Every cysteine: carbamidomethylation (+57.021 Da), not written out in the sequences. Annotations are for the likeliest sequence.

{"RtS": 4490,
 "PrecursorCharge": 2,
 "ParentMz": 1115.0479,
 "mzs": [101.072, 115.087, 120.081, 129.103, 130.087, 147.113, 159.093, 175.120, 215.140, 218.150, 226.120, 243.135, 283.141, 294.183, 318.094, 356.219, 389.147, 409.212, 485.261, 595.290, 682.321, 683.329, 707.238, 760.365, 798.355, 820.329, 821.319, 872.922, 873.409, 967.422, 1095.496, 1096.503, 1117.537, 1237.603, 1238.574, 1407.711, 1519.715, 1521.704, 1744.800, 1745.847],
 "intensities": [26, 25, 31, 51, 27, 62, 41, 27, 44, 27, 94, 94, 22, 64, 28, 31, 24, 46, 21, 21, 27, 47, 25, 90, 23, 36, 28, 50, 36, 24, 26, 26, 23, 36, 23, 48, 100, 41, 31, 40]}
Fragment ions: y1 = 147.113, y2 = 218.150, y14 = 1237.603, y15²⁺ = 683.329, y17 = 1519.715, y17²⁺ = 760.365, y19 = 1744.800, y19²⁺ = 872.922, b2 = 243.135, b3 = 356.219, b4 = 485.261, y1-H2O = 129.103, y1-NH3 = 130.087, a2 = 215.140, internal-PQ = 226.120, internal-QPG = 283.141, imm Q = 101.072, imm F = 120.081
Proposed peptide: ELLEPQPGQGSSGGGGQGFEVAK
Confidence: good, 90%
Not ruled out: none
Mods: none; Theoretical neutral mass: 2228.0709 Da; Mass error: +4.6 ppm; Matched intensity: 56%; Backbone bonds with an ion: 8 of 22; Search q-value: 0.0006; Protein match: Ribosome-interacting GTPase 2 (CAALFM_C504900CA, Q5AK43); Residues: 40-62

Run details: Species sampled: Candida albicans. Isolated mitochondria; filter-aided sample preparation with trypsin digestion on 30 kDa spin filters; LC-MS/MS on an LTQ Orbitrap Elite. Sample details: material: isolated mitochondria; extract: FASP trypsin digest. The digest was prepared with trypsin. For these measurements the instrument was LTQ Orbitrap Elite and fragmentation was done by HCD.